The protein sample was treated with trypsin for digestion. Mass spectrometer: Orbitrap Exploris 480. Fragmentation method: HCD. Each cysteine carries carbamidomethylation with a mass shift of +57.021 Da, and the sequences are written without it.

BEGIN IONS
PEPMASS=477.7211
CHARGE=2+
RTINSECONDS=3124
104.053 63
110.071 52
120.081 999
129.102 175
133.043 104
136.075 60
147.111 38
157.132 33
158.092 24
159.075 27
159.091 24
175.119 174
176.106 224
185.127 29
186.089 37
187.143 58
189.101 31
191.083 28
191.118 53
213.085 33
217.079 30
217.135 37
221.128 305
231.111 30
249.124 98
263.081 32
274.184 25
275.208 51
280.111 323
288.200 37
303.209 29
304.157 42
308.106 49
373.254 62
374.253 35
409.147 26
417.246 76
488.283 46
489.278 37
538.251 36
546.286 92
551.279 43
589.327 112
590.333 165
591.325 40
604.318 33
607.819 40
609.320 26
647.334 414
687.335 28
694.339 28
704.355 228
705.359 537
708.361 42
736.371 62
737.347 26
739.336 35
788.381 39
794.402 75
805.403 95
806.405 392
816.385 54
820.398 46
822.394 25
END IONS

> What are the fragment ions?
imm(F) 120.081, y(5) 647.334, a(2) 280.111, y(1) 175.119, a(1) 133.043, y(4) 546.286, y(3) 417.246, y(6) 794.402, b(2) 308.106, y(2) 304.157, b(3) 409.147, y(1)-NH3 158.092

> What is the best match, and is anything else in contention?
CFTEIER (99%)
Likely interfering peptide: FTDTDVVR, 2+, precursor 476.74. Ions: b(2) 249.124, y(2) 274.184, y(3) 373.254, y(4) 488.283, y(5) 589.327, y(6) 704.355, y(7) 805.403